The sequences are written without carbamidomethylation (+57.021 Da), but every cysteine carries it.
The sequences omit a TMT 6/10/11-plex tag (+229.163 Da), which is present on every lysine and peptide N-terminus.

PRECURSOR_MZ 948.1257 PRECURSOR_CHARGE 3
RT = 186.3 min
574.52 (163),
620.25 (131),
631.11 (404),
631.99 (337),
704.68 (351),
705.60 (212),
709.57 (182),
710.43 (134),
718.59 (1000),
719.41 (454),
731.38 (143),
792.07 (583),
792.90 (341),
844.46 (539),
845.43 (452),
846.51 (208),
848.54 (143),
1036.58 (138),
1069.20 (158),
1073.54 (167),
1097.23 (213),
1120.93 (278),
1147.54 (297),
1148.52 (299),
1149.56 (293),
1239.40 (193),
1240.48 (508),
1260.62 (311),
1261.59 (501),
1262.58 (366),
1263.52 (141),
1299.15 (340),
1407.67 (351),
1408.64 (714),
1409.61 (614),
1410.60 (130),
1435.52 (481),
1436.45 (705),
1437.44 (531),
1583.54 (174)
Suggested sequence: AELMGISTDIFPVDNSDTSSSVDGR
Confidence in the match: 0.90
Mods: only the fixed ones | Chemical formula: C116[13C]4H193N30[15N]O46S | Calculated monoisotopic mass: 2841.3541 Da | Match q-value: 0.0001 | Protein: PHD finger protein 14 (PHF14, O94880) | Measured neutral mass: 2841.355 Da | Order not shown by the fragments: A1-G5, S7-D9, P12-V13, D14-S19, S20-R25
Ions assigned:
m/z 574.52: b9^2
m/z 620.25: y6
m/z 718.59: y14^2
m/z 731.38: b5
m/z 792.07: y15^2
m/z 844.46: b6
m/z 848.54: y16^2
m/z 1147.54: b9
m/z 1239.40: y12
m/z 1260.62: b10
m/z 1407.67: b11
m/z 1435.52: y14

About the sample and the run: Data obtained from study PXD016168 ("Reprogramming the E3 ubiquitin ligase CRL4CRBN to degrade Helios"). The biological material was derived from Homo sapiens. Sample details: run type: fraction series; strain: Jurkat; material: cells; health: T-cell acute lymphoblastic leukemia cell line; time: 4 hours; tmt channels: vehicle (DMSO) x3, ALV1 1 µM, ALV2 1 µM; fraction: 6. Enzyme used for proteolysis: trypsin. Instrument used: Orbitrap Fusion Lumos. Fragmentation used: CID. Fragment masses are of low resolution, good to about 0.5 m/z.